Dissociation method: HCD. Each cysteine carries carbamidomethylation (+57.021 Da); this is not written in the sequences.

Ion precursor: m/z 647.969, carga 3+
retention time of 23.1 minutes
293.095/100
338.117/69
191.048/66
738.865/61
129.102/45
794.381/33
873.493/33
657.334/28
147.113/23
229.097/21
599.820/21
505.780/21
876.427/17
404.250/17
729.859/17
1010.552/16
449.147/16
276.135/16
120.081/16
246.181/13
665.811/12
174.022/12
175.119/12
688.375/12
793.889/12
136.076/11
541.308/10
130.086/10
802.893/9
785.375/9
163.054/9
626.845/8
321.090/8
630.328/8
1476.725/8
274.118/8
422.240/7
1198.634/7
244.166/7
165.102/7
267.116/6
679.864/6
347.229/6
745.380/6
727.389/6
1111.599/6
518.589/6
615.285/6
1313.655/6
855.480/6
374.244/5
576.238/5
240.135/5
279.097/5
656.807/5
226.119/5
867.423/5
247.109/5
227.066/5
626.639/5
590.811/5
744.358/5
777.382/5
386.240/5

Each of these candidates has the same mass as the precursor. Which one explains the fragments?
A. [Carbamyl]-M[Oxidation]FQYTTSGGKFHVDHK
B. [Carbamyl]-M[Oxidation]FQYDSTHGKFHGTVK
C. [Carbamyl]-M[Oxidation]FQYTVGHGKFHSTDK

Selected: B, [Carbamyl]-M[Oxidation]FQYDSTHGKFHGTVK. Matched b and y ions per candidate: 9 for A, 20 for B and 9 for C.

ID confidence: secure
Matched peaks: 147.11 = y1, 246.18 = y2, 347.23 = y3, 404.25 = y4, 541.31 = y5, 688.38 = y6, 873.49 = y8, 1010.55 = y9, 505.78 = y9++, 1111.60 = y10, 1198.63 = y11, 599.82 = y11++, 1313.66 = y12, 657.33 = y12++, 1476.73 = y13, 738.87 = y13++, 802.89 = y14++, 876.43 = y15++, 191.05 = b1, 338.12 = b2, 129.10 = y1-H2O, 130.09 = y1-NH3, 386.24 = y4-H2O, 855.48 = y8-H2O, 590.81 = y11-H2O++, 729.86 = y13-H2O++, 793.89 = y14-H2O++, 794.38 = y14-NH3++, 867.42 = y15-H2O++, 274.12 = b2-CH4SO, 449.15 = b3-NH3, 163.05 = a1, 626.64 = precursor-CH4SO+++, 276.14 = FQ internal, 279.10 = YD internal, 120.08 = imm F, 136.08 = imm Y